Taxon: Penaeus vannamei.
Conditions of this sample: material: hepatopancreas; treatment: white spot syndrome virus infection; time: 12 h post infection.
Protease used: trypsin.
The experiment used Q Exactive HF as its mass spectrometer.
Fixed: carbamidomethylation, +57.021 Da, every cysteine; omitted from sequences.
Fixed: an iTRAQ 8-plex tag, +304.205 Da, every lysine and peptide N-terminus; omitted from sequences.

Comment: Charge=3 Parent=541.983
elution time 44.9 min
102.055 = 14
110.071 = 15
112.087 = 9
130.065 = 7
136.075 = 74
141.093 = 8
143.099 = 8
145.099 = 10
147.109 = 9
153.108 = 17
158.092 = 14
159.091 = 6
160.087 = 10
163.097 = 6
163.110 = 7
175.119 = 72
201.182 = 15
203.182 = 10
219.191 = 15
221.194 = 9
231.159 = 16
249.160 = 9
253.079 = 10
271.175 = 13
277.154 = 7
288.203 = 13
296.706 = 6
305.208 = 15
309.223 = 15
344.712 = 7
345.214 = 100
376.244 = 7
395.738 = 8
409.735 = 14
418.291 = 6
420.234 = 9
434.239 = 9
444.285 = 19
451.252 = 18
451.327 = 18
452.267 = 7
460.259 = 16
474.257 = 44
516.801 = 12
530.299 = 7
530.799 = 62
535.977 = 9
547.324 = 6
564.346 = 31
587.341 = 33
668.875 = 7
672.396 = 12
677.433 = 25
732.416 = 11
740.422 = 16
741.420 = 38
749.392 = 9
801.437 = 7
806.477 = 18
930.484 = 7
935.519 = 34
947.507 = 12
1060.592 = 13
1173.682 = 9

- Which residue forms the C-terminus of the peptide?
  Arginine (R).

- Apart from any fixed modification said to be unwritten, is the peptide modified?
  None to report.

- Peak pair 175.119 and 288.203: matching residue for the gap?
  The difference is 113.084, which corresponds to leucine or isoleucine (L/I), residue mass 113.084.

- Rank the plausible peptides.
  RLDEELLYLR
Conf.: 0.99

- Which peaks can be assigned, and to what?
  102.055 → imm E
112.087 → imm R-NH3
136.075 → imm Y
158.092 → y1-NH3
175.119 → y1
231.159 → b1++
249.160 → int LY-CO
271.175 → y2-NH3
277.154 → int LY
288.203 → y2
345.214 → b3++
409.735 → b4++
434.239 → y3-NH3
474.257 → b5++
530.799 → b6++
535.977 → prec-H2O+++
547.324 → y4-NH3
564.346 → y4
587.341 → b7++
668.875 → b8++
672.396 → b3-NH3
677.433 → y5
801.437 → b4-NH3
806.477 → y6
930.484 → b5-NH3
935.519 → y7
947.507 → b5
1060.592 → b6
1173.682 → b7

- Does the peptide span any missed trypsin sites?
  Missed cleavages: 1; C-terminal to R1.

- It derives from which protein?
  Large ribosomal subunit protein bL19m (C7M84_005423, A0A423THR7), residues 166 to 175.